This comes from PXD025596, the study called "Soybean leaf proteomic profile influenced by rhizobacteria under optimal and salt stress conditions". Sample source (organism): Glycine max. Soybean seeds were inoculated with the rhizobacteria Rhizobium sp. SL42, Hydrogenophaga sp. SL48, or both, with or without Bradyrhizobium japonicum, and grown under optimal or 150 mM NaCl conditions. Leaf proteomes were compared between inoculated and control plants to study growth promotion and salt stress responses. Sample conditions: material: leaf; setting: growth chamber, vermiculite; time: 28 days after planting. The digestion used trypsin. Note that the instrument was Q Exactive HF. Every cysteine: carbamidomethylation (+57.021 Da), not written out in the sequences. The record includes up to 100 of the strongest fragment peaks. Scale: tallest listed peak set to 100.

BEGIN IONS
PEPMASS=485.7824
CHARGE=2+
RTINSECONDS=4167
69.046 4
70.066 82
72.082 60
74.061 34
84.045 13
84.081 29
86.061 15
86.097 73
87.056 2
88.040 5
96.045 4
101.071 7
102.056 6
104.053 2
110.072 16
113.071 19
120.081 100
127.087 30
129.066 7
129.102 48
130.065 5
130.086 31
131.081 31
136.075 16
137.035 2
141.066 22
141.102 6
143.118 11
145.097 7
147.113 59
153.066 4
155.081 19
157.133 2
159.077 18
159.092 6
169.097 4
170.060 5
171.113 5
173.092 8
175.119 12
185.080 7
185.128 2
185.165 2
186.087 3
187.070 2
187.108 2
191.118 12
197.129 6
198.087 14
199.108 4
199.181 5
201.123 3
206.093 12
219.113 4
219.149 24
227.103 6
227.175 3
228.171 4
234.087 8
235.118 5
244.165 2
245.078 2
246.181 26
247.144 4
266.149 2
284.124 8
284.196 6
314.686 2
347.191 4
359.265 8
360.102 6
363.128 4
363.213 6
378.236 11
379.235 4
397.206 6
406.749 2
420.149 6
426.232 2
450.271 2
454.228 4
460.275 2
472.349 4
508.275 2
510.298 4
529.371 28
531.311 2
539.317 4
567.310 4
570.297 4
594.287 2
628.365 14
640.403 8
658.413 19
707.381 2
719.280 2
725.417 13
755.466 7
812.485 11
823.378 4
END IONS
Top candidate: GTGPEGLIVK (firm, 99%)
Modifications: none | Calculated monoisotopic mass: 969.5495 Da | Precursor error: +0.8 ppm | Matched intensity: 63%
Peak annotations:
ion	m/z
immonium P	70.066
immonium V	72.082
immonium T	74.061
immonium E-H2O	84.045
immonium K-NH3	84.081
immonium L/I	86.097
immonium E	102.056
int GP-CO	127.087
y1-H2O	129.102
y1-NH3	130.086
a2	131.081
b2-H2O	141.066
int GL-CO	143.118
y1	147.113
int GP	155.081
b2	159.077
int GL	171.113
int EG	187.070
b3-H2O	198.087
int PE-CO	199.108
int LI-CO	199.181
int PE	227.103
int LI	227.175
y2-H2O	228.171
y2	246.181
int GPE	284.124
int GLI	284.196
y3	359.265
y7 2+	378.236
int PEGL	397.206
y8 2+	406.749
y4	472.349
y5	529.371
b7-H2O	594.287
y6-H2O	640.403
y6	658.413
y7	755.466
y8	812.485